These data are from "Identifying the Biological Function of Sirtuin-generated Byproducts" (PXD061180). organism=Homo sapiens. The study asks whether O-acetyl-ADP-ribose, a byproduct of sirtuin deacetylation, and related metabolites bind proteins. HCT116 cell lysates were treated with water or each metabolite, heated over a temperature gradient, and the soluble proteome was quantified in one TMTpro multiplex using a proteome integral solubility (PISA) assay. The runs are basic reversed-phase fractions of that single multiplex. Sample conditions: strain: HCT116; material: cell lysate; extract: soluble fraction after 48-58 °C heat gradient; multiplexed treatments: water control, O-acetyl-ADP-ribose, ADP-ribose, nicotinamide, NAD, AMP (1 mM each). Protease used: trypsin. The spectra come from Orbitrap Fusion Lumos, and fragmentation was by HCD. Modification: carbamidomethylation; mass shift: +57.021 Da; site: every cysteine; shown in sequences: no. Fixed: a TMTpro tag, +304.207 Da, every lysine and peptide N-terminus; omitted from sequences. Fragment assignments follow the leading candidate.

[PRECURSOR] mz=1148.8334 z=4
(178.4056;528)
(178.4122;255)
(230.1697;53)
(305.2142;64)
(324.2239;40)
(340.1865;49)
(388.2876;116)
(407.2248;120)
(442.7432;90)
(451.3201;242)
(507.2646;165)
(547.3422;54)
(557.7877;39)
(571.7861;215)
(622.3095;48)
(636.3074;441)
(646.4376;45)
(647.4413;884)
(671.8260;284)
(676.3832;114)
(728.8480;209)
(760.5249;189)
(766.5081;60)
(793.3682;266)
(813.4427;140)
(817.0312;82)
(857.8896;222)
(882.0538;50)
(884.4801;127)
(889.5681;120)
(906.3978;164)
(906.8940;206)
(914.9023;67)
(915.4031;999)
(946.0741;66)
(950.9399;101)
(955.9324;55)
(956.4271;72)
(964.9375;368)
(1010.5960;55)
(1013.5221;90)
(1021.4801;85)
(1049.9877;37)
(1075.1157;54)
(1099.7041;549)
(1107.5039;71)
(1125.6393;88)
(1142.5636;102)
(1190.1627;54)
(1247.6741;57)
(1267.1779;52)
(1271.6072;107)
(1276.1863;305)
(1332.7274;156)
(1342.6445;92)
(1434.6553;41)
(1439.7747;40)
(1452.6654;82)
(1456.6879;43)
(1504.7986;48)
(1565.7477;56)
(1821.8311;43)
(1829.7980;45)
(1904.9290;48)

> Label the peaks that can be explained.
[(915.4031, "b13++"), (647.4413, "y3"), (1099.7041, "y7"), (636.3074, "b8++"), (964.9375, "b14++"), (1276.1863, "y17++"), (671.8260, "b9++"), (793.3682, "b11++"), (451.3201, "y1"), (857.8896, "b12++"), (571.7861, "b7++"), (728.8480, "b10++"), (906.8940, "b13-NH3++"), (760.5249, "y4"), (507.2646, "b6++"), (906.3978, "b13-H2O++"), (1332.7274, "y18++"), (813.4427, "b4"), (884.4801, "b5"), (889.5681, "y5"), (407.2248, "b4++"), (676.3832, "b3"), (1271.6072, "b8"), (1142.5636, "b7"), (1342.6445, "b9"), (442.7432, "b5++"), (1013.5221, "b6"), (1125.6393, "y14++"), (1021.4801, "b15++"), (817.0312, "y9++"), (956.4271, "b14-NH3++"), (1107.5039, "b17++"), (946.0741, "y11++"), (305.2142, "tag ion"), (766.5081, "y8++"), (1247.6741, "y16++"), (1010.5960, "y12++"), (955.9324, "b14-H2O++"), (547.3422, "b2"), (1190.1627, "y15++"), (1075.1157, "y13++"), (1267.1779, "y17-H2O++"), (340.1865, "internal-PIE"), (1829.7980, "b13"), (1456.6879, "b10"), (324.2239, "y3++"), (1439.7747, "y20++"), (1049.9877, "b16++")]

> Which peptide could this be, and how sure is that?
1) LEEHAEEEANEEDVLGDETEEEETKPIELPVK - confident